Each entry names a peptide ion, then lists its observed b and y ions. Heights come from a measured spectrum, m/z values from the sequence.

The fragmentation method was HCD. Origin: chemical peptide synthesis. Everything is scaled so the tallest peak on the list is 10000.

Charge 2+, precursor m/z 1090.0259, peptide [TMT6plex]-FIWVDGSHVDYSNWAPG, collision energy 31
#1 173.09, 2000 <y2>
#2 244.13, 300 <y3>
#3 377.24, 1300 <b1>
#4 490.32, 1801 <b2>
#5 586.31, 4399 <b8(2+)>
#6 635.84, 3101 <b9(2+)>
#7 676.40, 1000 <b3>
#8 693.36, 10000 <b10(2+)>
#9 774.89, 4199 <b11(2+)>
#10 818.40, 2300 <b12(2+)>
#11 875.43, 8599 <b13(2+)>
#12 890.50, 4199 <b5>
#13 947.52, 500 <b6>
#14 968.46, 4900 <b14(2+)>
#15 1003.98, 2100 <b15(2+)>
#16 1034.55, 2400 <b7>
#17 1171.61, 1600 <b8>
#18 1270.68, 1000 <b9>
#19 1385.71, 800 <b10>

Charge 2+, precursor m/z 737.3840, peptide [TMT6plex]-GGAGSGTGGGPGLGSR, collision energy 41
#1 175.12, 6499 <y1>
#2 262.15, 900 <y2>
#3 287.19, 3401 <b1>
#4 319.17, 2000 <y3>
#5 344.21, 3899 <b2>
#6 350.69, 200 <y8(2+)>
#7 379.20, 300 <y9(2+)>
#8 415.25, 3799 <b3>
#9 432.26, 1200 <y4>
#10 472.27, 3301 <b4>
#11 489.28, 500 <y5>
#12 559.30, 3101 <b5>
#13 586.33, 2900 <y6>
#14 616.33, 2900 <b6>
#15 643.35, 1500 <y7>
#16 700.37, 1600 <y8>
#17 717.37, 2800 <b7>
#18 757.40, 2700 <y9>
#19 774.39, 2600 <b8>
#20 831.42, 4600 <b9>
#21 858.44, 1200 <y10>
#22 888.44, 10000 <b10>
#23 915.46, 2100 <y11>
#24 985.49, 500 <b11>
#25 1002.50, 1400 <y12>
#26 1042.51, 4399 <b12>
#27 1059.52, 2400 <y13>
#28 1130.55, 1100 <y14>
#29 1155.60, 600 <b13>
#30 1187.58, 1700 <y15>
#31 1212.62, 400 <b14>

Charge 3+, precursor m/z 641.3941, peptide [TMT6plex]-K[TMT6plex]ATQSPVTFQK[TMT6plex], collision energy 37
#1 294.22, 600 <b1(2+)>
#2 326.21, 100 <y3(2+)>
#3 329.74, 900 <b2(2+)>
#4 376.28, 4199 <y1>
#5 376.73, 200 <y4(2+)>
#6 380.26, 2300 <b3(2+)>
#7 444.29, 5601 <b4(2+)>
#8 474.79, 800 <y6(2+)>
#9 487.81, 10000 <b5(2+)>
#10 504.33, 4399 <y2>
#11 518.31, 200 <y7(2+)>
#12 536.33, 1200 <b6(2+)>
#13 585.87, 4500 <b7(2+)>
#14 587.43, 1100 <b1>
#15 636.39, 2900 <b8(2+)>
#16 651.40, 4700 <y3>
#17 658.47, 700 <b2>
#18 709.92, 500 <b9(2+)>
#19 752.45, 7598 <y4>
#20 759.51, 700 <b3>
#21 773.95, 600 <b10(2+)>
#22 851.52, 1700 <y5>
#23 887.57, 1801 <b4>
#24 948.57, 3999 <y6>
#25 974.60, 2400 <b5>
#26 1035.60, 1400 <y7>
#27 1163.66, 300 <y8>
#28 1170.72, 600 <b7>
#29 1264.71, 400 <y9>
#30 1271.77, 300 <b8>
#31 1335.75, 300 <y10>
#32 1418.84, 200 <b9>

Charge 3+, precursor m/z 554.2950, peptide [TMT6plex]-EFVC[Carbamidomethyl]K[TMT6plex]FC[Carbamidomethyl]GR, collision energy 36
#1 175.12, 6299 <y1>
#2 232.14, 1700 <y2>
#3 359.21, 5200 <b1>
#4 392.17, 1000 <y3>
#5 448.75, 700 <y5(2+)>
#6 506.28, 5898 <b2>
#7 528.77, 1500 <y6(2+)>
#8 539.24, 1300 <y4>
#9 561.82, 10000 <b5(2+)>
#10 578.30, 2400 <y7(2+)>
#11 605.35, 3401 <b3>
#12 635.36, 6802 <b6(2+)>
#13 651.84, 8599 <y8(2+)>
#14 715.37, 3999 <b7(2+)>
#15 743.88, 6802 <b8(2+)>
#16 765.38, 1100 <b4>
#17 896.50, 600 <y5>
#18 1056.53, 1100 <y6>
#19 1155.60, 500 <y7>
#20 1302.66, 500 <y8>

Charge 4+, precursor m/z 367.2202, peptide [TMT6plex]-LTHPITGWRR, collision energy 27
#1 175.12, 600 <y1>
#2 287.66, 100 <y4(2+)>
#3 291.18, 900 <b3(2+)>
#4 295.84, 5400 <y7(3+)>
#5 338.19, 1899 <y5(2+)>
#6 341.53, 100 <y8(3+)>
#7 343.25, 900 <b1>
#8 394.73, 2600 <y6(2+)>
#9 431.25, 200 <b9(3+)>
#10 443.26, 10000 <y7(2+)>
#11 444.30, 3101 <b2>
#12 511.79, 200 <y8(2+)>
#13 562.31, 100 <y9(2+)>
#14 581.36, 1300 <b3>
#15 675.37, 300 <y5>

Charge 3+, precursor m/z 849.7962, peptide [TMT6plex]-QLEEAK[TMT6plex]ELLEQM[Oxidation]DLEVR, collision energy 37
#1 175.12, 6523 <y1>
#2 274.19, 9565 <y2>
#3 358.23, 5654 <b1>
#4 403.23, 870 <y3>
#5 471.31, 2174 <b2>
#6 516.31, 10000 <y4>
#7 579.35, 3044 <b6(2+)>
#8 600.36, 3044 <b3>
#9 631.34, 1305 <y5>
#10 643.87, 7393 <b7(2+)>
#11 700.41, 7393 <b8(2+)>
#12 729.40, 3044 <b4>
#13 756.96, 6089 <b9(2+)>
#14 800.44, 3479 <b5>
#15 821.48, 6958 <b10(2+)>
#16 885.51, 3479 <b11(2+)>
#17 906.43, 435 <y7>
#18 1016.54, 1740 <b13(2+)>
#19 1095.58, 435 <y16(2+)>
#20 1137.60, 435 <b15(2+)>

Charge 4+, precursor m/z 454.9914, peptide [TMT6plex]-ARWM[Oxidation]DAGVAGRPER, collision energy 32
#1 175.12, 4167 <y1>
#2 201.11, 833 <y3(2+)>
#3 229.16, 1666 <b2(2+)>
#4 343.19, 833 <y6(2+)>
#5 401.21, 5000 <y3>
#6 421.24, 7500 <y8(2+)>
#7 453.23, 1666 <b5(2+)>
#8 456.75, 10000 <y9(2+)>
#9 472.92, 1666 <b11(3+)>
#10 514.27, 6665 <y10(2+)>
#11 517.26, 4167 <b7(2+)>
#12 548.28, 2500 <b13(3+)>
#13 566.79, 3333 <b8(2+)>
#14 602.31, 833 <b9(2+)>

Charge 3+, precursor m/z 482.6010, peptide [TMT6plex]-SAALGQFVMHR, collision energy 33
#1 156.59, 100 <y2(2+)>
#2 175.12, 1899 <y1>
#3 222.11, 300 <y3(2+)>
#4 271.65, 400 <y4(2+)>
#5 312.18, 1500 <y2>
#6 317.20, 200 <b1>
#7 345.18, 500 <y5(2+)>
#8 388.24, 1801 <b2>
#9 437.72, 400 <y7(2+)>
#10 443.22, 5098 <y3>
#11 459.28, 10000 <b3>
#12 542.29, 4600 <y4>
#13 572.36, 4500 <b4>
#14 629.38, 3101 <b5>
#15 689.36, 4299 <y5>
#16 757.44, 3201 <b6>
#17 817.41, 600 <y6>
#18 874.44, 1100 <y7>
#19 904.51, 600 <b7>

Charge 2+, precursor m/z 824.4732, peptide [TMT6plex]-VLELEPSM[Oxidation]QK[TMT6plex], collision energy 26
#1 329.24, 4399 <b1>
#2 376.28, 1200 <y1>
#3 418.23, 300 <y5(2+)>
#4 442.32, 2700 <b2>
#5 504.33, 700 <y2>
#6 571.37, 4800 <b3>
#7 651.37, 300 <y3>
#8 684.45, 3401 <b4>
#9 738.40, 200 <y4>
#10 813.49, 10000 <b5>
#11 835.45, 6699 <y5>
#12 910.54, 200 <b6>
#13 964.50, 1600 <y6>
#14 997.58, 400 <b7>
#15 1077.58, 1801 <y7>
#16 1144.61, 300 <b8>
#17 1206.62, 1300 <y8>
#18 1319.71, 2100 <y9>

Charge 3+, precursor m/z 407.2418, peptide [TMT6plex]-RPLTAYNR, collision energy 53
#1 175.12, 10000 <y1>
#2 193.64, 800 <b1(2+)>
#3 242.17, 500 <b2(2+)>
#4 289.16, 1899 <y2>
#5 298.71, 500 <b3(2+)>
#6 349.23, 1400 <b4(2+)>
#7 386.27, 1000 <b1>
#8 452.23, 1500 <y3>
#9 483.32, 500 <b2>
#10 523.26, 1801 <y4>
#11 596.41, 200 <b3>
#12 624.31, 1200 <y5>
#13 697.46, 600 <b4>
#14 737.39, 400 <y6>
#15 834.45, 300 <y7>

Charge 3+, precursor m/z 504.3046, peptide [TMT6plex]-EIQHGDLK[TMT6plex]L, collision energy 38
#1 132.10, 200 <y1>
#2 359.21, 3301 <b1>
#3 369.21, 1801 <b4(2+)>
#4 397.72, 1200 <b5(2+)>
#5 455.24, 4600 <b6(2+)>
#6 456.28, 800 <y6(2+)>
#7 472.30, 5098 <b2>
#8 511.78, 400 <b7(2+)>
#9 600.36, 10000 <b3>
#10 602.44, 2600 <y3>
#11 717.47, 1600 <y4>
#12 737.41, 200 <b4>
#13 774.49, 3999 <y5>
#14 909.46, 200 <b6>
#15 911.55, 400 <y6>

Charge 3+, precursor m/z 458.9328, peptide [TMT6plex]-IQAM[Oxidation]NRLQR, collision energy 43
#1 175.12, 10000 <y1>
#2 303.18, 2700 <y2>
#3 343.25, 5601 <b1>
#4 343.71, 2300 <y5(2+)>
#5 416.26, 3501 <y3>
#6 471.31, 7998 <b2>
#7 542.35, 4299 <b3>

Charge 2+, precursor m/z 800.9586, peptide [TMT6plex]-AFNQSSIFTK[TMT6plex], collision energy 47
#1 301.21, 10000 <b1>
#2 376.28, 2800 <y1>
#3 448.28, 2900 <b2>
#4 477.32, 1600 <y2>
#5 562.32, 2100 <b3>
#6 624.39, 1000 <y3>
#7 690.38, 1200 <b4>
#8 737.48, 100 <y4>
#9 777.41, 900 <b5>
#10 824.51, 100 <y5>
#11 864.44, 700 <b6>

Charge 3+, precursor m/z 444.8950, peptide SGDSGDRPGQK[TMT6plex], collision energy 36
#1 145.06, 3999 <b2>
#2 260.09, 1801 <b3>
#3 329.71, 800 <y4(2+)>
#4 376.28, 1300 <y1>
#5 407.76, 3000 <y5(2+)>
#6 465.27, 900 <y6(2+)>
#7 493.78, 4900 <y7(2+)>
#8 537.30, 10000 <y8(2+)>
#9 561.36, 700 <y3>
#10 594.81, 4099 <y9(2+)>
#11 623.32, 2900 <y10(2+)>
#12 658.41, 2900 <y4>